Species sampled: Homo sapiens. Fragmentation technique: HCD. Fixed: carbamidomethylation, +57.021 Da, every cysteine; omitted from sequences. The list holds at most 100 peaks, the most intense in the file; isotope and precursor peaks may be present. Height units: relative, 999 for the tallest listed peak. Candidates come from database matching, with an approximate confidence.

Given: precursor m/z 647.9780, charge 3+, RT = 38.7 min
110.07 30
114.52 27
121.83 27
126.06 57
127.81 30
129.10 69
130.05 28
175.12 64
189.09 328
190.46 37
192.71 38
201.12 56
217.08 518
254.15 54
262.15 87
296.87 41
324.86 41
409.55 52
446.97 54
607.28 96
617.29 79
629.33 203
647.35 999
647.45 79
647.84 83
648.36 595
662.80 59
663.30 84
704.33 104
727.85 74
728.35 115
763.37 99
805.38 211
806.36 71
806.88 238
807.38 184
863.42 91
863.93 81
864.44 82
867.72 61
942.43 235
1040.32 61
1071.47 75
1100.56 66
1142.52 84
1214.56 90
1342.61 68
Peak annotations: 175.12 is y1 +R, 262.15 is y2 +S, 617.29 is y5 +PEE, 704.33 is y6 +S, 805.38 is y7 +T, 942.43 is y8 +H, 1071.47 is y9 +E, 1142.52 is y10 +A, 607.28 is y11 2+ +A, 727.85 is y13 2+ +LQ, 763.37 is y14 2+ +A, 806.88 is y15 2+ +S, 863.42 is y16 2+ +L, 217.08 is b2 +SE, 662.80 is y12-NH3 2+, 189.09 is a2, 201.12 is internal-LS, 110.07 is imm. H, 663.30 is y12-NH3 2+ M+1, 728.35 is y13 2+ M+1, 807.38 is y15 2+ M+1
Assignment: SELSALQAAEHTSPEESR
P(correct): 99%
Molecular formula: C79H128N24O33; Error: +2.4 ppm; Matched intensity: 48%; Source protein: BEN domain-containing protein 7 (BEND7, Q8N7W2); Residues: 248-265; Order not fixed by the main ion series: S1-E2, L6-Q7, P14-E16